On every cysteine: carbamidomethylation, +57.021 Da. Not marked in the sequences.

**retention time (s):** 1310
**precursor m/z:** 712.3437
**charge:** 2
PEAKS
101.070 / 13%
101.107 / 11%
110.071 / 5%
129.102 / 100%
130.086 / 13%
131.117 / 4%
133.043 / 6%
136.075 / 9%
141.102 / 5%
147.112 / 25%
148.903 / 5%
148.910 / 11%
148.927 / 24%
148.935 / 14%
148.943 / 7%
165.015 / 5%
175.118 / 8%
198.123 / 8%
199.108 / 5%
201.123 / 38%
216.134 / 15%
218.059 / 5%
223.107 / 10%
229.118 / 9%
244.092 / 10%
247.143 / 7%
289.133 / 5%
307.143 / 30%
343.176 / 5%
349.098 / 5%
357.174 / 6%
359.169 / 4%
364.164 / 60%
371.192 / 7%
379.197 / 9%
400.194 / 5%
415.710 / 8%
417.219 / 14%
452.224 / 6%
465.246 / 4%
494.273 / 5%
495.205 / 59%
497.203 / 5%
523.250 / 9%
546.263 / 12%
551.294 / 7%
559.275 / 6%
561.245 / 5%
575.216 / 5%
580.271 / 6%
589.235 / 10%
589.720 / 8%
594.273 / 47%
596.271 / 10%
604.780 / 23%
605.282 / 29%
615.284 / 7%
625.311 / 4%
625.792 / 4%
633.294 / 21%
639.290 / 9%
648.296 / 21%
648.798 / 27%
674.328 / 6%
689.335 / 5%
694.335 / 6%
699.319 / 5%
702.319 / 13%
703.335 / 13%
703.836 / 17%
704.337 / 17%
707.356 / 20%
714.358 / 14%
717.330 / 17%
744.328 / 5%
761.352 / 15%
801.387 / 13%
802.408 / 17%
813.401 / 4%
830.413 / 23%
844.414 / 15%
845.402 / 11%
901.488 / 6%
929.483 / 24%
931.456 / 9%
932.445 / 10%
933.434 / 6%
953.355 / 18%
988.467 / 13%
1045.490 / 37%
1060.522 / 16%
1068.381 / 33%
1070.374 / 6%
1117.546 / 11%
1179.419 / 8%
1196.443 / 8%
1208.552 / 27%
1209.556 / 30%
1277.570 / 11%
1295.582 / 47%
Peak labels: y_1 +K 147.11, y_2 +C 307.14, y_3 +G 364.16, y_4 +M 495.21, y_5 +V 594.27, y_6 +I 707.36, y_7 +H 844.41, y_9 +GS 988.47, y_10 +G 1045.49, y_10++ 523.25, y_11 +Y 1208.55, y_11++ 604.78, y_12 +S 1295.58, y_12++ 648.30, b_2 +KS 216.13, b_3 +Y 379.20, b_6 +GGS 580.27, b_7 +H 717.33, b_7++ 359.17, b_8 +I 830.41, b_8++ 415.71, b_9 +V 929.48, b_9++ 465.25, b_10 +M 1060.52, b_11 +G 1117.55, b_11++ 559.28, b_12 +C 1277.57, b_12++ 639.29, y_1-H2O 129.10, y_1-NH3 130.09, y_2-H2O 289.13, y_11-NH3++ 596.27, b_2-H2O 198.12, b_2-NH3 199.11, b_7-H2O 699.32, a_1 101.11, a_7 689.34, a_9 901.49, precursor-H2O++ 703.34, precursor-NH3++ 703.84, int GC 218.06, int MGC 349.10, imm(H) 110.07, imm(C(cam)) 133.04, imm(Y) 136.08, y_11++ isotope 605.28, y_12++ isotope 648.80, precursor-NH3++ isotope 704.34, y_11 isotope 1209.56
Suggested sequence: KSYGGSHIVMGCK
Confidence: 99%
Modifications: only the fixed ones | Monoisotopic mass: 1422.6748 Da | Precursor error: -1.4 ppm | Matched intensity: 64% | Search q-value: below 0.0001 | Observed mass: 1422.673 Da | Residues the ladder does not order: G5-S6

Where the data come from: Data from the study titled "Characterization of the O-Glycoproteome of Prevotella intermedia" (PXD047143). Biological source: Prevotella intermedia ATCC 25611 = DSM 20706. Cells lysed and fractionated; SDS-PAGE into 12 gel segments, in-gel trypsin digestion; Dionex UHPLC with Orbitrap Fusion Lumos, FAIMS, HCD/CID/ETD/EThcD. Conditions of this sample: strain: ATCC 25611. Proteolysis was carried out with trypsin. Acquisition instrument: Orbitrap Fusion Lumos.